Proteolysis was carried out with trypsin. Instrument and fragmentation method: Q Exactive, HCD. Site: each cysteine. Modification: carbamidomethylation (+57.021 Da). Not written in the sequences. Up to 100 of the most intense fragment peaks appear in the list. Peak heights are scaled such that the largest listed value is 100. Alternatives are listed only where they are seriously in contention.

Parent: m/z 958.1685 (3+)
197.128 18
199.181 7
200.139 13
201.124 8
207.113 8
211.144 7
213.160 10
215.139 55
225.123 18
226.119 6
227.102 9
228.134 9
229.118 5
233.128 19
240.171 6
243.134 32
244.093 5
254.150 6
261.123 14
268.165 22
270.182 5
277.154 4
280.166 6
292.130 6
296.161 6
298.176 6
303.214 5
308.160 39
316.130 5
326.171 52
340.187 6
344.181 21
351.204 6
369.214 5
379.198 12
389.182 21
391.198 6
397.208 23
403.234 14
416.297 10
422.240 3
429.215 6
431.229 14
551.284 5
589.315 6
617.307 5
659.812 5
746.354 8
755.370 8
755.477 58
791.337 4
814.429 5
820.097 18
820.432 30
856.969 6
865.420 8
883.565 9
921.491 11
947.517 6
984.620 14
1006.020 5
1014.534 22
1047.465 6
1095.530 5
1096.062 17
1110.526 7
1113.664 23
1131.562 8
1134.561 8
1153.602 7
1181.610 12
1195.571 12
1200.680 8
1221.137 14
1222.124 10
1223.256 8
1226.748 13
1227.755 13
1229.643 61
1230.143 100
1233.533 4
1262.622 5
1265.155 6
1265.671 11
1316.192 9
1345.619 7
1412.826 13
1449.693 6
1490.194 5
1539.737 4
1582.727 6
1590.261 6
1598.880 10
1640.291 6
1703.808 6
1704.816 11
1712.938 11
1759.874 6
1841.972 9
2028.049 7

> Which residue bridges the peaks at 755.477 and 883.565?
The two peaks differ by 128.088; this matches lysine (K), residue mass 128.095.

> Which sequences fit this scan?
- EITAPGLYWENGEWIETKPLEIKR	almost certain

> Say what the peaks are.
{"200.139": "y3-NH3^2", "211.144": "int. PL", "215.139": "a2", "225.123": "b2-H2O", "226.119": "int. APG", "243.134": "b2", "244.093": "int. EN", "268.165": "int. PGL", "277.154": "int. LY", "303.214": "y2", "316.130": "int. WE", "326.171": "b3-H2O", "340.187": "int. PLE", "344.181": "b3", "397.208": "b4-H2O", "416.297": "y3", "429.215": "int. EWI", "431.229": "int. PGLY", "551.284": "b6-H2O", "617.307": "int. PGLYW", "746.354": "int. PGLYWE", "755.477": "y6", "856.969": "y14^2", "883.565": "y7", "921.491": "y15^2", "984.620": "y8", "1006.020": "y16-NH3^2", "1014.534": "y16^2", "1096.062": "y17^2", "1113.664": "y9", "1221.137": "y20-NH3^2", "1226.748": "y10", "1227.755": "y10 iso1", "1229.643": "y20^2", "1230.143": "y20^2 iso1", "1265.155": "y21^2", "1412.826": "y11", "1598.880": "y13", "1712.938": "y14", "1841.972": "y15", "2028.049": "y16"}

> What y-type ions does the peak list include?
y2, y3, y6, y7, y8, y9, y10, y11, y13, y14, y15, y16, y17, y20 and y21.